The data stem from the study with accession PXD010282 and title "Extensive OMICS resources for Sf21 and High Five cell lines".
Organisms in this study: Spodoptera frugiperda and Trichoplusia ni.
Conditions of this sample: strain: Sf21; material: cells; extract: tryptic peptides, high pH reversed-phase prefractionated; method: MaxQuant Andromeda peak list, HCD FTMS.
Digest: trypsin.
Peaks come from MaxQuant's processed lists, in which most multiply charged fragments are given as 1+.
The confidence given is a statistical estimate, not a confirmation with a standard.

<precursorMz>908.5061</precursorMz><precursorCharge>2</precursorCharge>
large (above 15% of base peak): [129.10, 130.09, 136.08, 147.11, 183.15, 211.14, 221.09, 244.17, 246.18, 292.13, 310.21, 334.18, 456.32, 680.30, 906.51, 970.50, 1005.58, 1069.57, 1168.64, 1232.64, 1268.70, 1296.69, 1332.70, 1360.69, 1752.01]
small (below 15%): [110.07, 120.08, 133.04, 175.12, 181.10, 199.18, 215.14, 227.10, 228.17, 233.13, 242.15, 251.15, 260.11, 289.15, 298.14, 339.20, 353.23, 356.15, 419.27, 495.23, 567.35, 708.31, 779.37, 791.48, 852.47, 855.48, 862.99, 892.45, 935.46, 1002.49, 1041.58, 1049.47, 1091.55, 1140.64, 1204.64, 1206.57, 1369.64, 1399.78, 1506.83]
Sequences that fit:
- M[+15.9949]IRPILDDVYQPLVK: almost certain
Monoisotopic mass: 1814.9964 Da | Backbone bonds with an ion: 8 of 14 | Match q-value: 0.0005 | Measured neutral mass: 1814.998 Da
Assignments: {"y1-H2O": 129.10, "y1-NH3": 130.09, "Imm-Y": 136.08, "y1": 147.11, "int(PI-CO)": 183.15, "int(PI)": 211.14, "y2-H2O": 228.17, "a2": 233.13, "y2": 246.18, "int(YQ)": 292.13, "int(PLV)": 310.21, "int(QPL)": 339.20, "b3-CH4SO": 353.23, "y4": 456.32, "y5-NH3": 567.35, "b7-CH4SO": 791.48, "b7": 855.48, "b8-CH4SO": 906.51, "b8": 970.50, "b9-CH4SO": 1005.58, "a9": 1041.58, "b9": 1069.57, "b10-CH4SO": 1168.64, "a10": 1204.64, "b10": 1232.64, "b11-CH4SO": 1296.69, "a11": 1332.70, "b11": 1360.69, "y12": 1399.78, "b13-CH4SO": 1506.83}